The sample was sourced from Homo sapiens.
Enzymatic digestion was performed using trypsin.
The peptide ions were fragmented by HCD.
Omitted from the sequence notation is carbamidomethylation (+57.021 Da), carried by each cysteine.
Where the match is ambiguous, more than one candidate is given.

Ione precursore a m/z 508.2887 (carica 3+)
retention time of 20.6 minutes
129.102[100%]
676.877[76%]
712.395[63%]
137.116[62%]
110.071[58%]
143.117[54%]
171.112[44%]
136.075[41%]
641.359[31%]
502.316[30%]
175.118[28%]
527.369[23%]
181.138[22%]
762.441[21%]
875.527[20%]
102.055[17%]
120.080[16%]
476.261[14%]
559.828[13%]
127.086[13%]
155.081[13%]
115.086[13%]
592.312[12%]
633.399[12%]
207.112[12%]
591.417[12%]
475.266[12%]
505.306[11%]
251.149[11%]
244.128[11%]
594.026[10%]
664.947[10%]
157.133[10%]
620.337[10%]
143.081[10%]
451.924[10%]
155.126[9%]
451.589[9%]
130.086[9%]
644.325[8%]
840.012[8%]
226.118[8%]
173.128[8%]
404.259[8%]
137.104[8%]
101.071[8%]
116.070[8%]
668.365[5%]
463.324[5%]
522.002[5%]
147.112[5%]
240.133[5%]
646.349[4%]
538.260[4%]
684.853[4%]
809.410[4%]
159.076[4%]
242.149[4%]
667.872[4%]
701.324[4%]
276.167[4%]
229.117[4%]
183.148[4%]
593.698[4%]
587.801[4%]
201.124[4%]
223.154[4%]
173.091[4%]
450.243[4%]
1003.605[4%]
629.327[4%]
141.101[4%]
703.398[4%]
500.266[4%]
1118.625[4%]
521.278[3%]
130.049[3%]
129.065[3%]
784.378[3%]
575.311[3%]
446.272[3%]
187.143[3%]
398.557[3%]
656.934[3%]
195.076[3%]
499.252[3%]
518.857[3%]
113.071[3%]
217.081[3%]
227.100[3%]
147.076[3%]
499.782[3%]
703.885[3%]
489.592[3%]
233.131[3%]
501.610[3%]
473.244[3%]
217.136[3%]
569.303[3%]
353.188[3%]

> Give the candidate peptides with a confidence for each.
VAAYDKLEKTKTR
Reliability: secure, 99%
Alternative assignments: -

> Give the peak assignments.
102.055: imm. E | 136.075: imm. Y | 143.117: a2 | 171.112: b2 | 175.118: y1 | 242.149: b3 | 276.167: y2 | 404.259: y3 | 451.589: y11 3+ | 451.924: y11 3+ isotope | 475.266: y12 3+ | 502.316: y8 2+ | 505.306: y4 | 559.828: y9 2+ | 633.399: y5 | 641.359: y10 2+ | 667.872: y11-H2O 2+ | 668.365: y11-NH3 2+ | 676.877: y11 2+ | 703.885: y12-NH3 2+ | 712.395: y12 2+ | 762.441: y6 | 875.527: y7